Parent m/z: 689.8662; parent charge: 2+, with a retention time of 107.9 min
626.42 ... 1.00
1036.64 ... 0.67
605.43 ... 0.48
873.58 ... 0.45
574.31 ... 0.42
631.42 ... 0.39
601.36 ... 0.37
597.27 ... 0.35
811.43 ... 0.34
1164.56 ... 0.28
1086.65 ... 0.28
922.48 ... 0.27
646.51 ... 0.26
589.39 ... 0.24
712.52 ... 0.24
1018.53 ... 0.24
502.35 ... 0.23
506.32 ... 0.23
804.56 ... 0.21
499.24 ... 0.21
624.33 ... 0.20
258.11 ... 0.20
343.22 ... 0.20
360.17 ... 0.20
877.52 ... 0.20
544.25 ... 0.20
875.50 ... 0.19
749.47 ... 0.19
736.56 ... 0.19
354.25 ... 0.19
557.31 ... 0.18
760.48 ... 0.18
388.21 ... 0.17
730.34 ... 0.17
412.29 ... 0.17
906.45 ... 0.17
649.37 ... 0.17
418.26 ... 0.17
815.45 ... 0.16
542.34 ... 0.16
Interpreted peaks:
258.11,y2-17
343.22,b3
388.21,y3
502.35,y4
506.32,b4
601.36,b5-18
631.42,y5
730.34,b6-18
760.48,y6
873.58,y7
877.52,b7
1036.64,y8
1086.65,b9-18
1164.56,y9
Likeliest peptide: TIQYLEENLQK
Reliability: 99%
Close rivals: -
Modifications: none; Bonds covered: 7 of 10; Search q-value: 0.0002; Protein's organism: Leishmania donovani; Observed mass: 1377.718 Da

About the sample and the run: The sample was prepared from Leishmania donovani. Experimental condition: strain: HU3; material: promastigote cells; time: mid-logarithmic growth phase; medium: RPMI with 10% fetal bovine serum and hemin. Enzymatic digestion was performed using trypsin. The peptides were measured on LTQ Orbitrap Velos. MS2 resolution: low (0.5 m/z tolerance).